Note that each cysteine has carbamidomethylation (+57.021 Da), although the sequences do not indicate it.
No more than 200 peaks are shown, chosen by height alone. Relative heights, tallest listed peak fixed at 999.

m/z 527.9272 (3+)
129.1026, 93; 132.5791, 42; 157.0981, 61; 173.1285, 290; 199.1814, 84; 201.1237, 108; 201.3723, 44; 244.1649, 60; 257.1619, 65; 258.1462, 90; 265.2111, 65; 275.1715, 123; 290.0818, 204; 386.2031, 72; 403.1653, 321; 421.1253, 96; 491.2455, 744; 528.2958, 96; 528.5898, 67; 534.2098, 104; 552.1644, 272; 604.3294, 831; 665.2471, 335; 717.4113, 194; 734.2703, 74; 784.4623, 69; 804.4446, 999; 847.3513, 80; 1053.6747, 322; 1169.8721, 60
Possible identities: {"MMCELISLISEQK": 0.99}
Calculated mass: 1580.7612 Da
Mass error: -0.9 ppm
Bonds covered: 7 of 12
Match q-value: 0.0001
Observed mass: 1580.760 Da
What each peak is: 275.1715: y2, 491.2455: y4, 604.3294: y5, 717.4113: y6, 804.4446: y7, 552.1644: b4, 665.2471: b5, 129.1026: y1-H2O, 257.1619: y2-H2O, 258.1462: y2-NH3, 386.2031: y3-H2O, 847.3513: b7-H2O, 173.1285: int IS-CO, 201.1237: int IS, 290.0818: int CE, 403.1653: int CEL

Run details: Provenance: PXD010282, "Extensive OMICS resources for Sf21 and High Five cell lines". The study's record names Spodoptera frugiperda and Trichoplusia ni. Recorded for this sample: strain: High Five; material: cells; extract: tryptic peptides, high pH reversed-phase prefractionated; method: MaxQuant Andromeda peak list, HCD FTMS. Proteins were cut into peptides with trypsin. Processing: isotope clusters collapsed and converted to charge 1; other peaks left as measured.